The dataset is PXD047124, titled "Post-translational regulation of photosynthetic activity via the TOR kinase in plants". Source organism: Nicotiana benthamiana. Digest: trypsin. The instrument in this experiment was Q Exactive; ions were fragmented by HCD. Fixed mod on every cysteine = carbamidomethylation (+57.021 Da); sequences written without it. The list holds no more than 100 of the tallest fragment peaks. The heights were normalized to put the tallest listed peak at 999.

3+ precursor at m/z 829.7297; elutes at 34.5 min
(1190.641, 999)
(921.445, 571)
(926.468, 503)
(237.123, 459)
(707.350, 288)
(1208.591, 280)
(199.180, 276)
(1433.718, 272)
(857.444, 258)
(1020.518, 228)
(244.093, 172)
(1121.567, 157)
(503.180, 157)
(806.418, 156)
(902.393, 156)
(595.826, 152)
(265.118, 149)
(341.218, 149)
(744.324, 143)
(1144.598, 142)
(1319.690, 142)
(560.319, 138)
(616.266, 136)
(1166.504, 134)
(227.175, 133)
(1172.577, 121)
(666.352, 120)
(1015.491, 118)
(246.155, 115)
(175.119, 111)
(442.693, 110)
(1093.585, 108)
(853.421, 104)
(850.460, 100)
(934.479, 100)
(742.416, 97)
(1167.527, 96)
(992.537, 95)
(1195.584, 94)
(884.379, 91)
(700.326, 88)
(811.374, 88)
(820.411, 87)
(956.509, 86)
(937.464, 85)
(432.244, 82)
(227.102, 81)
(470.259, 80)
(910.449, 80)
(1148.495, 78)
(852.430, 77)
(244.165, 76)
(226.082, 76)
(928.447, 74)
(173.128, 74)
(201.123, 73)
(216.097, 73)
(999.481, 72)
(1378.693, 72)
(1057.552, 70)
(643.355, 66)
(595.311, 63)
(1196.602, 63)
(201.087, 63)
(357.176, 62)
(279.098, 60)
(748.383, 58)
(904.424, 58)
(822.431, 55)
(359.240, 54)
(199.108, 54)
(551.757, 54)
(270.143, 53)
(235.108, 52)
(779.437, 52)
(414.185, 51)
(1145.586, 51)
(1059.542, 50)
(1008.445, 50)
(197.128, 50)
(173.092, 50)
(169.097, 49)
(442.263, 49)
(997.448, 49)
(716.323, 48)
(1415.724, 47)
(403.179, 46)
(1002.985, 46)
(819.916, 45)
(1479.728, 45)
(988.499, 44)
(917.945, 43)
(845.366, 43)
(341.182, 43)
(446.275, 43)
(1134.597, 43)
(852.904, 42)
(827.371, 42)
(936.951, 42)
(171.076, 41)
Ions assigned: y1+ +R (175.12); y2+ +A (246.16); y3+ +I (359.24); y4+ +S (446.28); y5+ +N (560.32); y6+ +M(+15.99) (707.35); y7+ +V (806.42); y8+ +D (921.45); y9+ +V (1020.52); y10+ +T (1121.57); y11+ +S (1208.59); y13+ +GI (1378.69); y14+ +T (1479.73); b2+ +TY (265.12); b8+ (1008.45); b10+ +TG (1166.50); y6-CH4SO+ (643.36); y7-CH4SO+ (742.42); y8-CH4SO+ (857.44); y8-NH3+ (904.42); y9-CH4SO+ (956.51); y11-CH4SO+ (1144.60); y16-NH3++ (852.43); b10-H2O+ (1148.50); a2+ (237.12); STVD internal (403.18); PEEM(+15.99) internal (503.18); PEEM(+15.99)I internal (616.27); PEEM(+15.99)IQ internal (744.32)
Proposed sequence: TYPEEM(+15.99)IQTGISTVDVM(+15.99)NSIAR
Match confidence: secure
PTMs: oxidation on M6 and oxidation on M17 | Elemental formula: C104H171N27O39S2 | Monoisotopic mass: 2486.1669 Da | Error: +0.2 ppm | Explained intensity: 38% | Bond coverage: 15 of 21 | Measured neutral mass: 2486.167 Da | Order taken from the database: T1-Y2, P3-Q8